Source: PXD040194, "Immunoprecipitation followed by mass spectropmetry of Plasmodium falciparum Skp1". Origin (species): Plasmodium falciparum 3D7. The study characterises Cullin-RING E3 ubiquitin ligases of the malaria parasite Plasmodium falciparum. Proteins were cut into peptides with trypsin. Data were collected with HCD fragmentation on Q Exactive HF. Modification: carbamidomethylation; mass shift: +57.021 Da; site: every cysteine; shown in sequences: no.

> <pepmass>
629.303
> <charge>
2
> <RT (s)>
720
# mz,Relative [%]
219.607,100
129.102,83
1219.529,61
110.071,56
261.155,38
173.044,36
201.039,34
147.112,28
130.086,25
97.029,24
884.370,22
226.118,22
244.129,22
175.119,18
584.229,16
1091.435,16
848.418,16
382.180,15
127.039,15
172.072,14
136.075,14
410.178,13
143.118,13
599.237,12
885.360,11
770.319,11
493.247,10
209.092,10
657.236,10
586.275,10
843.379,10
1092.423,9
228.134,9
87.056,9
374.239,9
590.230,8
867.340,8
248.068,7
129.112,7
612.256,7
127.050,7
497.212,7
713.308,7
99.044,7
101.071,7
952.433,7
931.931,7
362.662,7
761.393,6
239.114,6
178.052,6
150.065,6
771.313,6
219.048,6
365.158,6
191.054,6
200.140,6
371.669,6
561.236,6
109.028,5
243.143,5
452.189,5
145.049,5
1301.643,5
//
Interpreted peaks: 147.112 y1; 261.155 y2; 374.239 y3; 761.393 y6; 848.418 y7; 493.247 y8^2; 172.072 b2; 410.178 b4; 497.212 b5; 657.236 b6; 770.319 b7; 884.370 b8; 129.102 y1-H2O; 130.086 y1-NH3; 243.143 y2-H2O; 244.129 y2-NH3; 867.340 b8-NH3; 382.180 a4; 87.056 immonium N; 110.071 immonium H
Call: GNTHSCININK
Estimated probability: 0.99
Mods: only the fixed ones | Chemical formula: C50H84N18O18S | Monoisotopic mass: 1256.5932 Da | Intensity explained: 41% | Cleavages seen: 9 of 10 | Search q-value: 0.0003 | Neutral mass: 1256.591 Da